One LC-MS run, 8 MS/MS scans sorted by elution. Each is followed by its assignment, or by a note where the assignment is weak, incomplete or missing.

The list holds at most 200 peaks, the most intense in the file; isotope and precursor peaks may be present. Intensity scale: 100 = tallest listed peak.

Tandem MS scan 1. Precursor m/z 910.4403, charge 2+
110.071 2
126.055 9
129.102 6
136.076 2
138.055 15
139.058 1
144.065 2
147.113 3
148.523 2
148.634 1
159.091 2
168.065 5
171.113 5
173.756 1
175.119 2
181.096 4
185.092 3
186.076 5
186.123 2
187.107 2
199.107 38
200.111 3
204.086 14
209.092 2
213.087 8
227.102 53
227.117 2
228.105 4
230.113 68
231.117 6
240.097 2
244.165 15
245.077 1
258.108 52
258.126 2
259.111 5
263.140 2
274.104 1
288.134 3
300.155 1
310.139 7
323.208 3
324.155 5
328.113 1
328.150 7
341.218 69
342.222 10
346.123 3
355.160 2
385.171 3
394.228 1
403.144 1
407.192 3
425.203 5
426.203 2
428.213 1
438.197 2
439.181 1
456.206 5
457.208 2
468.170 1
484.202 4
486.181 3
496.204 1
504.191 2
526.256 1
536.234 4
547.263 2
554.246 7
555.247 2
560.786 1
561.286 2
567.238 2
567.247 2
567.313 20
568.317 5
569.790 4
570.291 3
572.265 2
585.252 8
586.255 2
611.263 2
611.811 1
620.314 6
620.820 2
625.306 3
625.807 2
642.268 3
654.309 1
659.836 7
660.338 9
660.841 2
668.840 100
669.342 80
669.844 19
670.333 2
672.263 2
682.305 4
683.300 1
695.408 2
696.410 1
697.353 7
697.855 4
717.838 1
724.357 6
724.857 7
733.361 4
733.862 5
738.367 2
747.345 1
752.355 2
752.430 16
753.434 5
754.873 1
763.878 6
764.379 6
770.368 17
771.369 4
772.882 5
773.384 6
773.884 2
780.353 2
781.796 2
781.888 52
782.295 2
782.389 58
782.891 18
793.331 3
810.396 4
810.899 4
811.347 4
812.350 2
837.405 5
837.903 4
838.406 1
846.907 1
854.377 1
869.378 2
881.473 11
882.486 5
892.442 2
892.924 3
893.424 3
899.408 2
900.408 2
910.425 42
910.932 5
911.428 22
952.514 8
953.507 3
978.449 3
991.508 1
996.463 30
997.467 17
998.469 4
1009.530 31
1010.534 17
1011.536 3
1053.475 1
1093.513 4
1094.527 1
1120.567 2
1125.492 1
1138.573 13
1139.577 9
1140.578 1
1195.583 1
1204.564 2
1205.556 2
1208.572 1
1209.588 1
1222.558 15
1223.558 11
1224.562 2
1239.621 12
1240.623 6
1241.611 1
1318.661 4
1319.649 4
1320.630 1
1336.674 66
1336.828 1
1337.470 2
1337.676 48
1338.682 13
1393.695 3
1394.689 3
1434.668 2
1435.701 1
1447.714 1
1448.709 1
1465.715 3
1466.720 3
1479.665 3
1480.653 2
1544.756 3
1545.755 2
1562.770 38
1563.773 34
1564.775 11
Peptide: (+57.02)-AEPEPTEGAEGKPEPPK (prob. 0.35); AE(+57.02)PEPTEGAEGKPEPPK (prob. 0.30)
Same sequence; the site is what is uncertain.
Peak annotations, assuming the first: 147.11 = y1, 244.17 = y2, 341.22 = y3, 567.31 = y5, 695.41 = y6, 752.43 = y7, 881.47 = y8, 952.51 = y9, 1009.53 = y10, 1138.57 = y11, 569.79 = y11++, 1239.62 = y12, 620.31 = y12++, 1336.67 = y13, 668.84 = y13++, 1465.72 = y14, 733.36 = y14++, 1562.77 = y15, 781.89 = y15++, 258.11 = b2, 355.16 = b3, 484.20 = b4, 682.31 = b6, 811.35 = b7, 1479.67 = b14, 129.10 = y1-H2O, 323.21 = y3-H2O, 1120.57 = y11-H2O, 560.79 = y11-H2O++, 1318.66 = y13-H2O, 659.84 = y13-H2O++, 1447.71 = y14-H2O, 724.36 = y14-H2O++, 1544.76 = y15-H2O, 772.88 = y15-H2O++, 837.41 = y16-H2O++, 240.10 = b2-H2O, 793.33 = b7-H2O, 780.35 = b15-NH3++, 230.11 = a2, 456.21 = a4, 654.31 = a6, 171.11 = int. PT-CO, 181.10 = int. PT-H2O, 186.12 = int. GK, 199.11 = int. PT, 209.09 = int. EP-H2O, 227.10 = int. EP, 310.14 = int. EPT-H2O, 324.16 = int. PEP, 328.15 = int. EPT, 385.17 = int. PTEG, 425.20 = int. PEPT, 554.25 = int. PEPTE, 585.25 = int. PTEGAE, 611.26 = int. PEPTEG, 200.11 = int. PT isotope, 228.11 = int. EP isotope, 231.12 = a2 isotope, 259.11 = b2 isotope, 342.22 = y3 isotope, 426.20 = int. PEPT isotope, 457.21 = a4 isotope, 555.25 = int. PEPTE isotope, 561.29 = y11-H2O++ isotope, 568.32 = y5 isotope, 570.29 = y11++ isotope, 586.26 = int. PTEGAE isotope, 620.82 = y12++ isotope, 660.34 = y13-H2O++ isotope, 660.84 = y13-H2O++ 2nd isotope, 669.34 = y13++ isotope, 669.84 = y13++ 2nd isotope, 696.41 = y6 isotope, 724.86 = y14-H2O++ isotope, 733.86 = y14++ isotope, 753.43 = y7 isotope, 773.38 = y15-H2O++ isotope, 773.88 = y15-H2O++ 2nd isotope, 782.39 = y15++ isotope, 782.89 = y15++ 2nd isotope, 812.35 = b7 isotope, 837.90 = y16-H2O++ isotope, 838.41 = y16-H2O++ 2nd isotope, 1010.53 = y10 isotope, 1011.54 = y10 2nd isotope, 1139.58 = y11 isotope, 1140.58 = y11 2nd isotope, 1240.62 = y12 isotope, 1337.68 = y13 isotope, 1338.68 = y13 2nd isotope, 1448.71 = y14-H2O isotope, 1466.72 = y14 isotope, 1545.76 = y15-H2O isotope, 1563.77 = y15 isotope, 1564.78 = y15 2nd isotope

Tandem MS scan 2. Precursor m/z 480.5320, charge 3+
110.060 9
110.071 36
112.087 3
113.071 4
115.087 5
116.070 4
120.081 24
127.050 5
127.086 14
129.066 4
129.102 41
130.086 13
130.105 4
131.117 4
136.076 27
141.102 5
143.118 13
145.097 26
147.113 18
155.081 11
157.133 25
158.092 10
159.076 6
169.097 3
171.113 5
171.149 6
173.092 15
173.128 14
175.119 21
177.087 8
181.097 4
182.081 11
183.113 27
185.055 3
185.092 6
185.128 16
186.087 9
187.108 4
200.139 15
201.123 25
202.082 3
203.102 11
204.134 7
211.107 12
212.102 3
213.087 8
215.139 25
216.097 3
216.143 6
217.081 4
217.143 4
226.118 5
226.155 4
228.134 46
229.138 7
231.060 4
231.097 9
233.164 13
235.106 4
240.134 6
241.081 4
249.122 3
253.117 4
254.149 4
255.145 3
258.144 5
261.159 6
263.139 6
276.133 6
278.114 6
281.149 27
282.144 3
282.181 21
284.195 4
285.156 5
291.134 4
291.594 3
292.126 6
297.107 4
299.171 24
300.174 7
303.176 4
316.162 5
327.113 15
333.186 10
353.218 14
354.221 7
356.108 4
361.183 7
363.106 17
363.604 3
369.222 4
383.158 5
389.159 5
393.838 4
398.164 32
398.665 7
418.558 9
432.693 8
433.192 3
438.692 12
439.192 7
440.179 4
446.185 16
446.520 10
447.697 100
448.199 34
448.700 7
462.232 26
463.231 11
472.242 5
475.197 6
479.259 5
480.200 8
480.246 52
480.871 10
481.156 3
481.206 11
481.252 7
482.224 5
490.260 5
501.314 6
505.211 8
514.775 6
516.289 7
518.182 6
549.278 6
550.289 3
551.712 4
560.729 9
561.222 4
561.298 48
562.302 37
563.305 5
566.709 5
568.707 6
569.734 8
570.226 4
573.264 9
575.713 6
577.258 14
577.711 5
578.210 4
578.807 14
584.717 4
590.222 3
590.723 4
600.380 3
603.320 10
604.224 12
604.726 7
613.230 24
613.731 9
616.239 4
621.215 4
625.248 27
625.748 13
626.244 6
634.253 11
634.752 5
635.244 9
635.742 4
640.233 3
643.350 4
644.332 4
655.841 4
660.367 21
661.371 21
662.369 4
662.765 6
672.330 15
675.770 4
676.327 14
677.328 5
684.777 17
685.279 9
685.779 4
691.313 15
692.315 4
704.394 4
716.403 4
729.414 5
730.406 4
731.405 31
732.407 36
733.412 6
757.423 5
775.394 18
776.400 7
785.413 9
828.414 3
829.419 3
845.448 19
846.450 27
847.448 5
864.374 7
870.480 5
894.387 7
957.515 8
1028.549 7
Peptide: ATEEDPKEAESPV and a calcium ion in place of two protons (+37.947 Da), position not fixed by the fragments (prob. 0.90)
Peak annotations: 215.14 = y2, 894.39 = y8, 447.70 = y8++, 505.21 = y9++, 569.73 = y10++, 634.25 = y11++, 684.78 = y12++, 173.09 = b2, 613.23 = b11++, 438.69 = y8-H2O++, 560.73 = y10-H2O++, 561.22 = y10-NH3++, 675.77 = y12-H2O++, 155.08 = b2-H2O, 625.25 = b6-H2O, 604.22 = b11-H2O++, 145.10 = a2, 216.14 = y2 isotope, 439.19 = y8-H2O++ isotope, 448.20 = y8++ isotope, 448.70 = y8++ 2nd isotope, 604.73 = b11-H2O++ isotope, 613.73 = b11++ isotope, 634.75 = y11++ isotope, 685.28 = y12++ isotope, 685.78 = y12++ 2nd isotope

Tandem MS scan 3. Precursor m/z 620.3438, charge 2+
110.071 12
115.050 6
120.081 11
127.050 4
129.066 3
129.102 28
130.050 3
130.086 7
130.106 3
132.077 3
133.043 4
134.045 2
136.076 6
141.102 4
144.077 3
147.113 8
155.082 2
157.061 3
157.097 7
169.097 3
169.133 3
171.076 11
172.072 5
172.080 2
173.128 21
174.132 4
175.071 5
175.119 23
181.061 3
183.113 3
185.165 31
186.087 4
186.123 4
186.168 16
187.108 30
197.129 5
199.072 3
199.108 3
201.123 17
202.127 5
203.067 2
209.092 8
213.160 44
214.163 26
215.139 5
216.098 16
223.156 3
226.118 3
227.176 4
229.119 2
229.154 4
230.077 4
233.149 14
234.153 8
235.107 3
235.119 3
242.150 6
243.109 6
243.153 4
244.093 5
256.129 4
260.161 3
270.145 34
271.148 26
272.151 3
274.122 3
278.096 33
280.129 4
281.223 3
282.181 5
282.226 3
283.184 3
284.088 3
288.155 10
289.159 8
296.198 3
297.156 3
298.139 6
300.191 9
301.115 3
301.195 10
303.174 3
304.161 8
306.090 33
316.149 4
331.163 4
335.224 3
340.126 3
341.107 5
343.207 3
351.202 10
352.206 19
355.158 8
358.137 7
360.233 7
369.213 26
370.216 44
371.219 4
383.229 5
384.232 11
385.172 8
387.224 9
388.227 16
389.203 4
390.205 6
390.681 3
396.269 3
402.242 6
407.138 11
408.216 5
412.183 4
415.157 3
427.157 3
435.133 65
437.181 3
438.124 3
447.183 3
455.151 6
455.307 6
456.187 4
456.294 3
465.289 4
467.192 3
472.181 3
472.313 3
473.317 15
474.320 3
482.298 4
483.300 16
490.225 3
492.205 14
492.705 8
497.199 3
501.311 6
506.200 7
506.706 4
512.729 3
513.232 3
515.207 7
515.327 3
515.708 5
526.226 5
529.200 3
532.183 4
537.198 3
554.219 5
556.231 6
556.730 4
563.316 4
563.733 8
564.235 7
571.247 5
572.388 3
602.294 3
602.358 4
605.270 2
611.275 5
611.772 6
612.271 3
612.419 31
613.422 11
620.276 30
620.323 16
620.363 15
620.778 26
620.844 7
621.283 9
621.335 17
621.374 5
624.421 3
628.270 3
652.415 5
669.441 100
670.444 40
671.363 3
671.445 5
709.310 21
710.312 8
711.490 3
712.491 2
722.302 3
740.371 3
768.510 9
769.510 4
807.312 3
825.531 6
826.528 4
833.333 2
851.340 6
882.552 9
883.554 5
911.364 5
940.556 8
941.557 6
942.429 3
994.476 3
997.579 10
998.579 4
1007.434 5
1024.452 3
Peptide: GGQDNVPVLK(+57.02)R (prob. 0.90)
Modified residues: carbamidomethylation on K10
Peak annotations: 175.12 = y1, 360.23 = y2, 473.32 = y3, 572.39 = y4, 669.44 = y5, 335.22 = y5++, 768.51 = y6, 882.55 = y7, 997.58 = y8, 115.05 = b2, 243.11 = b3, 358.14 = b4, 472.18 = b5, 571.25 = b6, 343.21 = y2-NH3, 455.31 = y3-H2O, 456.29 = y3-NH3, 652.42 = y5-NH3, 340.13 = b4-H2O, 341.11 = b4-NH3, 455.15 = b5-NH3, 554.22 = b6-NH3, 474.32 = y3 isotope, 670.44 = y5 isotope, 671.45 = y5 2nd isotope, 769.51 = y6 isotope, 883.55 = y7 isotope, 998.58 = y8 isotope

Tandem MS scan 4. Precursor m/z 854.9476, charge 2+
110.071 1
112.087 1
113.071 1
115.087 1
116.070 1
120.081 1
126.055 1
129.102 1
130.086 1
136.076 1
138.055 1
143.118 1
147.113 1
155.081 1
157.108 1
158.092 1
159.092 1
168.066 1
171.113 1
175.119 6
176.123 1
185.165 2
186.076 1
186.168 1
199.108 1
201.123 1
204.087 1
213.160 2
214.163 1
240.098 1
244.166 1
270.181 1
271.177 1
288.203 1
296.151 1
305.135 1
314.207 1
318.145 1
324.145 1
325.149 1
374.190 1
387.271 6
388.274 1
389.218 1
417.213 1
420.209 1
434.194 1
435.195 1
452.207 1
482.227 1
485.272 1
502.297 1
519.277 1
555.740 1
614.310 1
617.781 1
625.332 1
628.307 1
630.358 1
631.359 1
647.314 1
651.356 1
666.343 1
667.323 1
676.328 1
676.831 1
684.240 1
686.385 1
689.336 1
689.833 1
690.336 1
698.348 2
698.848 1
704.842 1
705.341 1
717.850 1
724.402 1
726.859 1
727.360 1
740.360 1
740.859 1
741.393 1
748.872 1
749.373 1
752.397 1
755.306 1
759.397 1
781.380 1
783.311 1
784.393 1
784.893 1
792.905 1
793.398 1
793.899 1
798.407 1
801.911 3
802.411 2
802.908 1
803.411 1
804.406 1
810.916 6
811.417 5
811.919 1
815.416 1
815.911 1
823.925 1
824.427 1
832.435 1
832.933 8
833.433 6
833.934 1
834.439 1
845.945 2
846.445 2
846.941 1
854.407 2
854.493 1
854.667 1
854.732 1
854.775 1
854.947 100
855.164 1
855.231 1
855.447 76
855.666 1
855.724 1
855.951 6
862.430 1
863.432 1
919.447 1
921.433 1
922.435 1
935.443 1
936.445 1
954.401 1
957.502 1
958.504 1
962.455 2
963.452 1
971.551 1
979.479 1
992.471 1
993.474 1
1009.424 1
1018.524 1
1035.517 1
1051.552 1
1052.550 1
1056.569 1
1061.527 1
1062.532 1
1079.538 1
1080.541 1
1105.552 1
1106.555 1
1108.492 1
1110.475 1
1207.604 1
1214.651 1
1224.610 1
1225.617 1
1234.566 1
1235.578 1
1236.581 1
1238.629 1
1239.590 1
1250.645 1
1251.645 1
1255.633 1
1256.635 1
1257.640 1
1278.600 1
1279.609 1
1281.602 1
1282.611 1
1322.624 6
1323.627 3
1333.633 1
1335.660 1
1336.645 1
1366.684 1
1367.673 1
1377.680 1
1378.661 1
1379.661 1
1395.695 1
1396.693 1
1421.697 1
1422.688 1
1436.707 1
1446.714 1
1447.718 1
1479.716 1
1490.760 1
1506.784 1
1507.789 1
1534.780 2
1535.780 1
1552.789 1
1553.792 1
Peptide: LVTPGYVPTEQDVLR + a sodium ion in place of a proton (+21.982 Da) (site open) (prob. 0.90)
Peak annotations: 175.12 = y1, 288.20 = y2, 387.27 = y3, 502.30 = y4, 630.36 = y5, 781.38 = y6, 979.48 = y8, 1395.70 = y12, 698.35 = y12++, 748.87 = y13++, 798.41 = y14++, 213.16 = b2, 314.21 = b3, 1079.54 = b10, 1207.60 = b11, 1322.62 = b12, 1421.70 = b13, 1534.78 = b14, 157.11 = y1-H2O, 158.09 = y1-NH3, 271.18 = y2-NH3, 485.27 = y4-NH3, 962.46 = y8-NH3, 1281.60 = y11-NH3, 1377.68 = y12-H2O, 1378.66 = y12-NH3, 689.34 = y12-H2O++, 689.83 = y12-NH3++, 1479.72 = y13-NH3, 740.36 = y13-NH3++, 1061.53 = b10-H2O, 185.17 = a2, 1506.78 = a14, 845.95 = parent-H2O++, 854.95 = parent++, 155.08 = int. PG, 171.11 = int. TP-CO, 199.11 = int. TP, 201.12 = int. VT, 318.15 = int. PGY, 417.21 = int. PGYV, 112.09 = imm R-NH3, 136.08 = imm Y, 176.12 = y1 isotope, 186.17 = a2 isotope, 214.16 = b2 isotope, 388.27 = y3 isotope, 631.36 = y5 isotope, 690.34 = y12-NH3++ isotope, 698.85 = y12++ isotope, 740.86 = y13-NH3++ isotope, 749.37 = y13++ isotope, 846.45 = parent-H2O++ isotope, 846.94 = parent-H2O++ 2nd isotope, 855.45 = parent++ isotope, 855.95 = parent++ 2nd isotope, 963.45 = y8-NH3 isotope, 1062.53 = b10-H2O isotope, 1080.54 = b10 isotope, 1282.61 = y11-NH3 isotope, 1323.63 = b12 isotope, 1379.66 = y12-NH3 isotope, 1396.69 = y12 isotope, 1422.69 = b13 isotope, 1507.79 = a14 isotope, 1535.78 = b14 isotope

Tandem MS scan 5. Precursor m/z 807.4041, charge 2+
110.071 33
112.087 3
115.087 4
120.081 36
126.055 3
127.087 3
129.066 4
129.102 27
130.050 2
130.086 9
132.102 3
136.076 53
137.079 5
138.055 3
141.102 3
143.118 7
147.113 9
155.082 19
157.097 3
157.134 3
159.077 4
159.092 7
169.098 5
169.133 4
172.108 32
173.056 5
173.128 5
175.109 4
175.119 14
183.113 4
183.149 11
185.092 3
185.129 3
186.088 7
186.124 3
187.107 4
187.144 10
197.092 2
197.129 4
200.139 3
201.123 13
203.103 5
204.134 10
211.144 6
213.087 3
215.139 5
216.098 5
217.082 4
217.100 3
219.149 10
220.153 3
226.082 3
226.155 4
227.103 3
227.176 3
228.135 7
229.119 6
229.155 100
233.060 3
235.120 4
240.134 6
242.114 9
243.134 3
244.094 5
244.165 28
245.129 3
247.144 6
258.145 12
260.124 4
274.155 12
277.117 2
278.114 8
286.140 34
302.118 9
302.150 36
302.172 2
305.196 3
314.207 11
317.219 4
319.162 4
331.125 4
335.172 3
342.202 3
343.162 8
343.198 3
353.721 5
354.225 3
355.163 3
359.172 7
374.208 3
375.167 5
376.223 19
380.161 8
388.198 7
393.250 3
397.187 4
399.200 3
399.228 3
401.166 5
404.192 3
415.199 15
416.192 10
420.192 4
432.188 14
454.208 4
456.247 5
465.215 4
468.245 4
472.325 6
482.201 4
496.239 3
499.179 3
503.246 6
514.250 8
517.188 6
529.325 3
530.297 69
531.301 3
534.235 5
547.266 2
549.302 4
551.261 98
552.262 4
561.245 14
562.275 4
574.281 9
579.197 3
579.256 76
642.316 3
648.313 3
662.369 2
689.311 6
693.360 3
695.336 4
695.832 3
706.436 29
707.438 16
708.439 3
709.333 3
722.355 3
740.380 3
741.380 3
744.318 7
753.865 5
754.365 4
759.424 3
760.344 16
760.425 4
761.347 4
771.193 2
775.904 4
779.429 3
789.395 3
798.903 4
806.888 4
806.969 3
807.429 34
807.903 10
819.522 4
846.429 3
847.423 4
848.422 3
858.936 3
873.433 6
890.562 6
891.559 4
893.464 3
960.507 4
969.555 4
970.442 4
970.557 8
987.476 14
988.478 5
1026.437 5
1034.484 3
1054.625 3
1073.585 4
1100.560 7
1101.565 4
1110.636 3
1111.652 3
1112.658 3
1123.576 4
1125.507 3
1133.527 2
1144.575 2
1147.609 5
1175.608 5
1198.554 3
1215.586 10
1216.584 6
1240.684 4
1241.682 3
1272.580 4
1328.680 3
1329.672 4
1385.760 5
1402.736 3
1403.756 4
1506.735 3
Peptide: DGLLDINIAN(+0.98)AGSDPK (prob. 0.90)
Modified residues: deamidation on N10
Peak annotations: 147.11 = y1, 244.17 = y2, 503.25 = y5, 574.28 = y6, 689.31 = y7, 760.34 = y8, 873.43 = y9, 987.48 = y10, 1100.56 = y11, 1215.59 = y12, 1328.68 = y13, 173.06 = b2, 286.14 = b3, 399.23 = b4, 514.25 = b5, 741.38 = b7, 129.10 = y1-H2O, 130.09 = y1-NH3, 226.16 = y2-H2O, 970.44 = y10-NH3, 1198.55 = y12-NH3, 496.24 = b5-H2O, 258.15 = a3, 761.35 = y8 isotope, 988.48 = y10 isotope, 1101.57 = y11 isotope, 1216.58 = y12 isotope

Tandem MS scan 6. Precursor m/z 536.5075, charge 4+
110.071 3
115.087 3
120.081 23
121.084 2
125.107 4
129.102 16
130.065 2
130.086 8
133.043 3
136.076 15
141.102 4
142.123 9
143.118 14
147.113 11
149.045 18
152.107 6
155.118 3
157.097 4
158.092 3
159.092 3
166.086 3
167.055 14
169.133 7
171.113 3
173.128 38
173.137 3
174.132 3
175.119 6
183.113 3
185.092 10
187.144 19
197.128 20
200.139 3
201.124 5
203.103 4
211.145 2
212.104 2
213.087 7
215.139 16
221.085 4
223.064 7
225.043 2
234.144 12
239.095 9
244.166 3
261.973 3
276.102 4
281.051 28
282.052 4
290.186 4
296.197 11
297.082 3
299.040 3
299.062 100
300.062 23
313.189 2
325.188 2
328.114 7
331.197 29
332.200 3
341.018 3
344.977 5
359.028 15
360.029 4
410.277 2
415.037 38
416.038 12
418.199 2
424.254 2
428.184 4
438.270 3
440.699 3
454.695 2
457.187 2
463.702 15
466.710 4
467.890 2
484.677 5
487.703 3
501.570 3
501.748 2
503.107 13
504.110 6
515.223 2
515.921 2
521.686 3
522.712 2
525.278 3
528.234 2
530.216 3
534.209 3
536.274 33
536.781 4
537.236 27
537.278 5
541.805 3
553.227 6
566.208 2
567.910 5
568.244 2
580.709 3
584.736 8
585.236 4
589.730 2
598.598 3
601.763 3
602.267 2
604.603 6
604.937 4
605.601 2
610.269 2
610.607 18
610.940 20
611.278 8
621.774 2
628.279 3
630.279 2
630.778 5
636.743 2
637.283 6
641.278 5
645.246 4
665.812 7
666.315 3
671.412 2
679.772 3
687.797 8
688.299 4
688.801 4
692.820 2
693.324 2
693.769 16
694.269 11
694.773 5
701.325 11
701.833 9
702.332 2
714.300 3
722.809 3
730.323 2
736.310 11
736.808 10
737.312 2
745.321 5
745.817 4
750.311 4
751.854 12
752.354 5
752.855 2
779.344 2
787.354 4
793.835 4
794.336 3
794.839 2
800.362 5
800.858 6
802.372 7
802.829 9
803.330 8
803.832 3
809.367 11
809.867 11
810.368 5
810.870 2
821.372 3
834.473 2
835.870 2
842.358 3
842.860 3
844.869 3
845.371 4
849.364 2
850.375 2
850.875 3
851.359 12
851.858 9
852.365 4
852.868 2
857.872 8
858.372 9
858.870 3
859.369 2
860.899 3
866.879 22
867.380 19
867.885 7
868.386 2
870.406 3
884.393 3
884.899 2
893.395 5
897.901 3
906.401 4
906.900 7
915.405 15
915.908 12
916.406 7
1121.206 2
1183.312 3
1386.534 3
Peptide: unknown

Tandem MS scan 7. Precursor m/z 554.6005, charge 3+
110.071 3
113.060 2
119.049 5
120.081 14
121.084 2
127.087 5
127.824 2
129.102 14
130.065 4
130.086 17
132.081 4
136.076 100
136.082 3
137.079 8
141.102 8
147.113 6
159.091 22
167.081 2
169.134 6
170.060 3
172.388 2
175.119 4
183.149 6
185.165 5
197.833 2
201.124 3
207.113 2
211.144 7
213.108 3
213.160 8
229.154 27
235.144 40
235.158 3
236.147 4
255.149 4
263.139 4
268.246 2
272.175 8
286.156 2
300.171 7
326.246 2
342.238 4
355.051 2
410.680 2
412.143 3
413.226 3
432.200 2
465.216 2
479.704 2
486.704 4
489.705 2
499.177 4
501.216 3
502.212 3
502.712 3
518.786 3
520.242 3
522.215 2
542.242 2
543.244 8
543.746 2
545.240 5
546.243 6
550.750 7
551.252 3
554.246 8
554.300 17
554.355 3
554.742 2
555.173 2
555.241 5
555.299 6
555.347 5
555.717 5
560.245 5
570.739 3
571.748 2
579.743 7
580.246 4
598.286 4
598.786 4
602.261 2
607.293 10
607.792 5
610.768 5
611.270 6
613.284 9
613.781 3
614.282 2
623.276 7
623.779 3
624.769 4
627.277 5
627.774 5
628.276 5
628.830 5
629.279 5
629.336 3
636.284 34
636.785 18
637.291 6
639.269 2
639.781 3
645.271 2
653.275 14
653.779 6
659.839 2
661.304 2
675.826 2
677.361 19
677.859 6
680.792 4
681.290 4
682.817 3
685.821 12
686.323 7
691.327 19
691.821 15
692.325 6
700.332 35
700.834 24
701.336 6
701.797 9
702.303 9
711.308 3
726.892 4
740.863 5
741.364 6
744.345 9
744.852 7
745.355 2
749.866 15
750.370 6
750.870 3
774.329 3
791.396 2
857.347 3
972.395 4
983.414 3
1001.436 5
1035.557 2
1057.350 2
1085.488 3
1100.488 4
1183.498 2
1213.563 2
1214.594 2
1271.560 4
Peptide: YVWLVYEQEGPLK with a calcium ion in place of two protons (+37.947 Da) (unlocalised) (prob. 0.90)
Peak annotations: 147.11 = y1, 501.22 = y8++, 1100.49 = y9, 550.75 = y9++, 607.29 = y10++, 700.33 = y11++, 749.87 = y12++, 263.14 = b2, 129.10 = y1-H2O, 130.09 = y1-NH3, 410.68 = y7-H2O++, 983.41 = y8-H2O, 542.24 = y9-NH3++, 598.29 = y10-H2O++, 691.33 = y11-H2O++, 740.86 = y12-H2O++, 235.14 = a2, 183.15 = int. PL-CO, 185.17 = int. LV-CO, 211.14 = int. PL, 213.16 = int. LV, 272.18 = int. WL-CO, 286.16 = int. VW, 300.17 = int. WL, 136.08 = imm Y, 159.09 = imm W, 137.08 = imm Y isotope, 236.15 = a2 isotope, 551.25 = y9++ isotope, 598.79 = y10-H2O++ isotope, 607.79 = y10++ isotope, 700.83 = y11++ isotope, 701.34 = y11++ 2nd isotope, 741.36 = y12-H2O++ isotope, 750.37 = y12++ isotope, 750.87 = y12++ 2nd isotope

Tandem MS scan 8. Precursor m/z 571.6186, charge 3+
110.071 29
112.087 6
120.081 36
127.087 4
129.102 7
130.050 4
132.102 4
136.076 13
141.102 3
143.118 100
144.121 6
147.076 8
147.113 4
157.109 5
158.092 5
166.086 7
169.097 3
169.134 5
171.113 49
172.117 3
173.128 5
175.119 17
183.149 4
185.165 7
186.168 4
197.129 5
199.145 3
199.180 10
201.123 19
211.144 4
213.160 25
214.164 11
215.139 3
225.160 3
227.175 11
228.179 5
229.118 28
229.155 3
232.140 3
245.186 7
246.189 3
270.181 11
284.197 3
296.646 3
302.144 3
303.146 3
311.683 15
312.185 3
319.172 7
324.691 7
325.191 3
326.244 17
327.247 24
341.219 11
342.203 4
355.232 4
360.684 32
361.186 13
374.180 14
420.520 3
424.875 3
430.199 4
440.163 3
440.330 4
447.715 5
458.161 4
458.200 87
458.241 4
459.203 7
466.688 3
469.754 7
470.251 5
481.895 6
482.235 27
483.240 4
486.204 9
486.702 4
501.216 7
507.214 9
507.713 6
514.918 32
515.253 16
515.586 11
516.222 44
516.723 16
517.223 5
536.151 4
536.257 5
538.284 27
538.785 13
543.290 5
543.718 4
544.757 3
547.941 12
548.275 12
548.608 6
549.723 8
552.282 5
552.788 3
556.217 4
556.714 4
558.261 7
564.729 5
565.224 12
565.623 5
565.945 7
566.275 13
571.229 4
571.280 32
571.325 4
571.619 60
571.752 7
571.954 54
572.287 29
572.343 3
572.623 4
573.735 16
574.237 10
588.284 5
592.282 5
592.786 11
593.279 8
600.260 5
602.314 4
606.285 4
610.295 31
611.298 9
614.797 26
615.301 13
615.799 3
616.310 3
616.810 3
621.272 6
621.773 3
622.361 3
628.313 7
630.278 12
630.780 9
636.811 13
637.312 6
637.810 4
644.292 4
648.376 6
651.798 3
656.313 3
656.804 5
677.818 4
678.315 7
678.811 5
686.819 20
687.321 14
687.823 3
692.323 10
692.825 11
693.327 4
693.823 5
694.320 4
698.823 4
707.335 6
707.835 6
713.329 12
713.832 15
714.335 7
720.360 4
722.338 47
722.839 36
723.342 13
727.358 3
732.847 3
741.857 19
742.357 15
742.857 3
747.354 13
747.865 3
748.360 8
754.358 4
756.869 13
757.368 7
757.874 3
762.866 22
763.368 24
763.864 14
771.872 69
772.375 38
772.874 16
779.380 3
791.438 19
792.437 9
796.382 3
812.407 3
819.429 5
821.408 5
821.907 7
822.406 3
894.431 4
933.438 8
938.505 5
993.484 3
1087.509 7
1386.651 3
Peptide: AVVALIDVFHQYSGR with a calcium ion in place of two protons (+37.947 Da) (unlocalised) (prob. 0.90)
Peak annotations: 175.12 = y1, 232.14 = y2, 319.17 = y3, 482.24 = y4, 610.30 = y5, 747.35 = y6, 374.18 = y6++, 447.72 = y7++, 993.48 = y8, 573.74 = y9++, 630.28 = y10++, 686.82 = y11++, 722.34 = y12++, 481.90 = y12+++, 771.87 = y13++, 514.92 = y13+++, 821.41 = y14++, 547.94 = y14+++, 171.11 = b2, 270.18 = b3, 341.22 = b4, 720.36 = b7, 819.43 = b8, 552.28 = b10++, 157.11 = y1-H2O, 158.09 = y1-NH3, 302.14 = y3-NH3, 592.28 = y5-H2O, 296.65 = y5-H2O++, 564.73 = y9-H2O++, 565.22 = y9-NH3++, 621.27 = y10-H2O++, 677.82 = y11-H2O++, 713.33 = y12-H2O++, 713.83 = y12-NH3++, 762.87 = y13-H2O++, 812.41 = y14-H2O++, 732.85 = b13-NH3++, 143.12 = a2, 791.44 = a8, 565.95 = parent-NH3+++, 571.62 = parent+++, 199.15 = int. VV, 199.18 = int. LI-CO, 227.18 = int. LI, 284.20 = int. VAL, 516.22 = int. HQYS, 110.07 = imm H, 112.09 = imm R-NH3, 120.08 = imm F, 136.08 = imm Y, 144.12 = a2 isotope, 172.12 = b2 isotope, 483.24 = y4 isotope, 515.25 = y13+++ isotope, 515.59 = y13+++ 2nd isotope, 517.22 = int. HQYS isotope, 548.28 = y14+++ isotope, 548.61 = y14+++ 2nd isotope, 552.79 = b10++ isotope, 566.28 = parent-NH3+++ isotope, 571.95 = parent+++ isotope, 572.29 = parent+++ 2nd isotope, 572.62 = parent+++ 3rd isotope, 574.24 = y9++ isotope, 611.30 = y5 isotope, 621.77 = y10-H2O++ isotope, 630.78 = y10++ isotope, 678.32 = y11-H2O++ isotope, 678.81 = y11-H2O++ 2nd isotope, 687.32 = y11++ isotope, 687.82 = y11++ 2nd isotope, 714.34 = y12-NH3++ isotope, 722.84 = y12++ isotope, 723.34 = y12++ 2nd isotope, 748.36 = y6 isotope, 763.37 = y13-H2O++ isotope, 763.86 = y13-H2O++ 2nd isotope, 772.38 = y13++ isotope, 772.87 = y13++ 2nd isotope, 792.44 = a8 isotope, 821.91 = y14++ isotope, 822.41 = y14++ 2nd isotope

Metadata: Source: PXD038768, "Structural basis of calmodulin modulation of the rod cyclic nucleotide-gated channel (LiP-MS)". Origin (species): Bos taurus. The sample: material: rod outer segment membranes. The proteins were cleaved with trypsin. Instrument = Orbitrap Exploris 480; fragmentation = HCD.